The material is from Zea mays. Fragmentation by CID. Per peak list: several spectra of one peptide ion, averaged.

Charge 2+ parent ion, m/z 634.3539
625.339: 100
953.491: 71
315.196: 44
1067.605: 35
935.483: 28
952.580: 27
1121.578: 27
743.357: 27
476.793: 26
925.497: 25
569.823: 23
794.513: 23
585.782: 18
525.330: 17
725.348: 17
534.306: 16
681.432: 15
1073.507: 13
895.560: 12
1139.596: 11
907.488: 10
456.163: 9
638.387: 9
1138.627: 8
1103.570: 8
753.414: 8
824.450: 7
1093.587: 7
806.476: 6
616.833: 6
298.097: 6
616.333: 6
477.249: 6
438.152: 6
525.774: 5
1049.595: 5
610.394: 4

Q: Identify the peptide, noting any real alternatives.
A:
- EADGTLRPLPAK 0.99

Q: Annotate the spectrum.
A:
y3 315.196
y5 525.330
y6 681.432
y7 794.513
y8 895.560
y9 952.580
y9(2+) 476.793
y10 1067.605
y10(2+) 534.306
y11(2+) 569.823
b7 743.357
b9 953.491
b9(2+) 477.249
b10(2+) 525.774
b11 1121.578
y10-H2O 1049.595
b3-H2O 298.097
b5-H2O 456.163
b7-H2O 725.348
b9-H2O 935.483
b11-H2O 1103.570
a9 925.497
a11 1093.587
precursor-H2O(2+) 625.339

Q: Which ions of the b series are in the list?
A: b7, b9, b10 and b11.

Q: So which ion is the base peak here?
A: At m/z 625.339 the ion is precursor-H2O(2+), which denotes the whole peptide after loss of water.